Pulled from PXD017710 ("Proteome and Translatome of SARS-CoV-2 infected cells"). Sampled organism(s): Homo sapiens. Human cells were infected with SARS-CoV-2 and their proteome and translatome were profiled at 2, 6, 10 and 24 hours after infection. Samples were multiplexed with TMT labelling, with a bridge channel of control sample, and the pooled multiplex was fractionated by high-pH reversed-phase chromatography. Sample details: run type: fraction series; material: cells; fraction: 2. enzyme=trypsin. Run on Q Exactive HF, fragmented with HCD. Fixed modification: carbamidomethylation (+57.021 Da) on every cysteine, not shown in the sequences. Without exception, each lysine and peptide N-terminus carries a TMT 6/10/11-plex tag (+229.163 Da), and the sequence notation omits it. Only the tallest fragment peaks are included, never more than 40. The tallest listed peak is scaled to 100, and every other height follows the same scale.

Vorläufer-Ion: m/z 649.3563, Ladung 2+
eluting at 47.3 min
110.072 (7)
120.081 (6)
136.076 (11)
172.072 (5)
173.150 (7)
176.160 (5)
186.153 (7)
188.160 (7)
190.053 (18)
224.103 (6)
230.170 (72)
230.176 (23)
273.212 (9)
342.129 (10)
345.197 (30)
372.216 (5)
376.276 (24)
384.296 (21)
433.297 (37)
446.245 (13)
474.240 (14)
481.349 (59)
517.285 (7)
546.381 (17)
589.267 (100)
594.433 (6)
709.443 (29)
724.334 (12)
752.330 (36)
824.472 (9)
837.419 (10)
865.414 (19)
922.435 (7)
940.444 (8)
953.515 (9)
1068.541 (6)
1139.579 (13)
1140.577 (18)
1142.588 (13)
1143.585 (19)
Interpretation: DEDYLGK
Conf.: 99%
Close rivals: none
Modifications: only the fixed ones | Formula: C52[13C]8H94N10[15N]2O19 | Bonds covered: 6 of 6 | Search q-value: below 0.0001 | Protein match: SEC23-interacting protein (SEC23IP, Q9Y6Y8) | Protein positions: 932-938 | Species: Homo sapiens | Neutral mass: 1296.698 Da | Order not fixed by the main ion series: none
Peaks accounted for:
376.28 y1
433.30 y2
546.38 y3
709.44 y4
824.47 y5
953.52 y6
345.20 b1
474.24 b2
589.27 b3
752.33 b4
865.41 b5
922.44 b6
446.25 a2
724.33 a4
837.42 a5
136.08 Imm-Y
230.17 cleaved tag